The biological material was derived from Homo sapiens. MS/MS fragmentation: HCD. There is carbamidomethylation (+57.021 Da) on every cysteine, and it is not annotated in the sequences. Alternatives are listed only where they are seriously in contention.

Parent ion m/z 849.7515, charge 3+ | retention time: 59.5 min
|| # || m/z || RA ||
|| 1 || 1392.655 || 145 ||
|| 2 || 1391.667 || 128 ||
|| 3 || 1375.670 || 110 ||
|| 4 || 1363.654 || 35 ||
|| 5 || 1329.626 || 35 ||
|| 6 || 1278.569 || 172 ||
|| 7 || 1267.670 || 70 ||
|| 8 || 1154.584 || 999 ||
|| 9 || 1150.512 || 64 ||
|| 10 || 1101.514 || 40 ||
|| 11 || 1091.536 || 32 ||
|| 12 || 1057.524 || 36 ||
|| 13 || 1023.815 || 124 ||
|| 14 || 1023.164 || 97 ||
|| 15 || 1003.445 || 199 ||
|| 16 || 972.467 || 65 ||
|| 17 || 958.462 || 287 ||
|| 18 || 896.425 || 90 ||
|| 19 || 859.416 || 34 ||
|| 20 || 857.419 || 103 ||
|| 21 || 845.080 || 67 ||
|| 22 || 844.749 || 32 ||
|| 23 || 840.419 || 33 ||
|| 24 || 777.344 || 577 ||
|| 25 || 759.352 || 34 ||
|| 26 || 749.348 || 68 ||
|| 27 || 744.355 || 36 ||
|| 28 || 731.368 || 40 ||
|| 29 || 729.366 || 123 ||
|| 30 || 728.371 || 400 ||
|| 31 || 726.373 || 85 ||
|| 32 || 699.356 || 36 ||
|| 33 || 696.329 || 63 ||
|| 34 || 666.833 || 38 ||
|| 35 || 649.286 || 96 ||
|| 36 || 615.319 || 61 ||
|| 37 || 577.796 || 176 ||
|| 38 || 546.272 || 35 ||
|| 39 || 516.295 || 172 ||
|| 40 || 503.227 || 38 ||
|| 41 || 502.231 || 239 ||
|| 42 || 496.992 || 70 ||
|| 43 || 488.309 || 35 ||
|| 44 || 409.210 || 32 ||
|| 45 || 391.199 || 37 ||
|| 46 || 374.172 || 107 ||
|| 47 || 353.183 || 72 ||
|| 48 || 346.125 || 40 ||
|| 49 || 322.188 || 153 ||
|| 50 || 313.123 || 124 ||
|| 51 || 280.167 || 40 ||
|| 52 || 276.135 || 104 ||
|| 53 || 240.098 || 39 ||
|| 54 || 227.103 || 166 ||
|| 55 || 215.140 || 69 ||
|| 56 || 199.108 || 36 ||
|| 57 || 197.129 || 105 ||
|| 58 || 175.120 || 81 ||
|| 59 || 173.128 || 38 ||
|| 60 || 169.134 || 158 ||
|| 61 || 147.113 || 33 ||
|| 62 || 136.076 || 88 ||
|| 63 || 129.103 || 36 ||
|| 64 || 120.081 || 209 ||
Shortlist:
#1 MLMFQQPEFQLPVTEPDINNR	0.90
PTMs: none; Theoretical neutral mass: 2546.2298 Da; Precursor error: +1.1 ppm; Bond coverage: 8 of 20; Protein's organism: Homo sapiens; Residues the ladder does not order: M1-Q10, P16-D17, I18-N20
Explained peaks:
* 120.081 = F immonium
* 175.120 = y(1)
* 374.172 = int. PEF
* 502.231 = int. QPEF
* 516.295 = y(4)
* 577.796 = y(10)^2+
* 615.319 = int. PEFQL
* 728.371 = y(6)
* 857.419 = y(7)
* 958.462 = y(8)
* 1057.524 = y(9)
* 1154.584 = y(10)
* 1267.670 = y(11)
* 1375.670 = b(11)-H2O